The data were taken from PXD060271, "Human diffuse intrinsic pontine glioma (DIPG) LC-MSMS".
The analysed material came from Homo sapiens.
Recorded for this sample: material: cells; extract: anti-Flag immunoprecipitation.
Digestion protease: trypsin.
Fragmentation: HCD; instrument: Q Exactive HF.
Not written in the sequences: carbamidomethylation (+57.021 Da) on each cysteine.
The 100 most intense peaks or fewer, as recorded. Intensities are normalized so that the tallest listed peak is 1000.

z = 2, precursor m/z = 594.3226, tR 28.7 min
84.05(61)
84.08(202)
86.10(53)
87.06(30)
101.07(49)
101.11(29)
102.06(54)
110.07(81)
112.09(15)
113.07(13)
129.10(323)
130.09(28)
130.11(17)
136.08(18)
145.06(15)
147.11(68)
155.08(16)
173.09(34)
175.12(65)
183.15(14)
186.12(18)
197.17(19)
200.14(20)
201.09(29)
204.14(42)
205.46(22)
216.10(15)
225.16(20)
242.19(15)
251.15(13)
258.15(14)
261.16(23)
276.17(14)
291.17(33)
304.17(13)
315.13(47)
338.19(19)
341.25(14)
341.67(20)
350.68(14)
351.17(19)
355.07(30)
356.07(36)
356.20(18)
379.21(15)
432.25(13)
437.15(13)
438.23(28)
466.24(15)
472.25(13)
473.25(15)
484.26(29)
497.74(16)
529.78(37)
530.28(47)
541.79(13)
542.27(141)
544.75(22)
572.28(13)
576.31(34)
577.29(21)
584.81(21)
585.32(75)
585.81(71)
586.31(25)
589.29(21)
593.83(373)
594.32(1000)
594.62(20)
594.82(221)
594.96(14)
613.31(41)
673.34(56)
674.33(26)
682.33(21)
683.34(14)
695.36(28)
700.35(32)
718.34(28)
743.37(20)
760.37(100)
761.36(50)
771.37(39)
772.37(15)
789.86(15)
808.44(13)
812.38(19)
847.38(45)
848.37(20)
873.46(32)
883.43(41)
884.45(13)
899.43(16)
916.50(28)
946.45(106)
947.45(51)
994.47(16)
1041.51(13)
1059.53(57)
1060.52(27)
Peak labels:
y1 +K: 147.11
y5: 589.29
y6 +E: 718.34
y7 +E: 847.38
y8 +V: 946.45
y9 +L: 1059.53
b2 +KL: 242.19
b3 +V: 341.25
b9: 1041.51
y1-H2O: 129.10
y1-NH3: 130.09
y2-H2O: 258.15
b2-NH3: 225.16
b5-H2O++: 291.17
a1: 101.11
precursor-H2O++: 585.32
precursor-NH3++: 585.81
precursor++: 594.32
int. NAE: 315.13
imm(E-H2O): 84.05
imm(K-NH3): 84.08
imm(L/I): 86.10
imm(N): 87.06
imm(Q): 101.07
imm(E): 102.06
y1-H2O isotope: 130.11
precursor-NH3++ isotope: 586.31
precursor++ isotope: 594.82
y8 isotope: 947.45
Candidate peptides:
1. KLVEEQNAEK, 99%
Theoretical neutral mass: 1186.6194 Da | Explained intensity: 55% | Cleavages seen: 6 of 9 | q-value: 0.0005 | Protein match: DnaJ homolog subfamily C member 21 (DNAJC21, Q5F1R6) | Residues: 222-231 | Protein's organism: Homo sapiens